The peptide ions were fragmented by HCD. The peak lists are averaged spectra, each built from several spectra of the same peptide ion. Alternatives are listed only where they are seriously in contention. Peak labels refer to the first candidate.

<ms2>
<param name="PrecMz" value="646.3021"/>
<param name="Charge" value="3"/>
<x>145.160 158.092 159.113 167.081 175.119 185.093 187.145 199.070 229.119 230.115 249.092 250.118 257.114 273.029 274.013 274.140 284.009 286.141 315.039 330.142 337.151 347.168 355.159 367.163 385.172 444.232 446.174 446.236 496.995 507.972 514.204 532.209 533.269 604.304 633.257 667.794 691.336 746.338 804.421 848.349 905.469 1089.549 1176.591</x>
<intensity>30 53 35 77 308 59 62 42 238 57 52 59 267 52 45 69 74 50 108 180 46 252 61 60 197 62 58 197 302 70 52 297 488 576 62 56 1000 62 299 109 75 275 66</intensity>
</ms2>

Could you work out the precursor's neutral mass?
1935.884 Da, the result of (m/z minus 1.00728) times 3.

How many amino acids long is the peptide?
18 amino acid residues.

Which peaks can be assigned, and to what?
175.119: y1 | 347.168: y3 | 446.236: y4 | 533.269: y5 | 604.304: y6 | 691.336: y7 | 804.421: y8 | 905.469: y9 | 1089.549: y11 | 1176.591: y12 | 229.119: b2 | 532.209: b4 | 633.257: b5 | 848.349: b7 | 158.092: y1-NH3 | 330.142: y3-NH3 | 444.232: y9-H2O(2+) | 514.204: b4-H2O | 167.081: internal SP-H2O | 185.093: internal SP | 230.115: internal TQ | 286.141: internal PST

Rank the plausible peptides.
DIQM(co2)TQSPSTLSASVGDR
ID confidence: 0.99
Other possibilities: -

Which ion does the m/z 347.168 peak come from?
m/z 347.168 is y3: the last 3 residues (GDR), charge 1+.

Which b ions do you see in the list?
b2, b4, b5 and b7.

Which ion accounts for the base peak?
m/z 691.336, ion y7, the last 7 residues (SASVGDR), charge 1+.